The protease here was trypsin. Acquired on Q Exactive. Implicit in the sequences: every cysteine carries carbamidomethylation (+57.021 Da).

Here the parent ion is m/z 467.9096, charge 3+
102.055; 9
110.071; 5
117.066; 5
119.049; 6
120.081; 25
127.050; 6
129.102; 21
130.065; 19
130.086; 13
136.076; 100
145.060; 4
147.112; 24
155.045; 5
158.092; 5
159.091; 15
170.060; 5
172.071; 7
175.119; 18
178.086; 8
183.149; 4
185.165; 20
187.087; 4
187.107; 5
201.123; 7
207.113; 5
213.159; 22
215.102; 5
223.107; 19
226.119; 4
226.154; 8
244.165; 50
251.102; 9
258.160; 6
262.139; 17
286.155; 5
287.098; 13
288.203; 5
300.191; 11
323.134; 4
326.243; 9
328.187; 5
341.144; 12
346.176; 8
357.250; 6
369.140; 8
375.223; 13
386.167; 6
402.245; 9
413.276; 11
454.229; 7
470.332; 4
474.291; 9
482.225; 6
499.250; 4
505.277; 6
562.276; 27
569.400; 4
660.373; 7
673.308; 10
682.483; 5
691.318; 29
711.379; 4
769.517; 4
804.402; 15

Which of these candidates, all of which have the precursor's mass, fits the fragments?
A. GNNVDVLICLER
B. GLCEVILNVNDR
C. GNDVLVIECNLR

Choice C (GNDVLVIECNLR). Match counts for b and y ions: 2 for A, 1 for B and 10 for C.

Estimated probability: 99%
Labelled peaks: y1+ +R at 175.12 | y2+ +L at 288.20 | y3+ +N at 402.25 | y4+ +C at 562.28 | y5+ +E at 691.32 | y6+ +I at 804.40 | b2+ +GN at 172.07 | b3+ +D at 287.10 | b4+ +V at 386.17 | b5+ +L at 499.25 | y1-NH3+ at 158.09 | y5-H2O+ at 673.31 | b2-NH3+ at 155.05 | b4-NH3+ at 369.14 | b5-NH3+ at 482.23 | internal-LVI at 326.24 | internal-DVL at 328.19 | imm. E at 102.06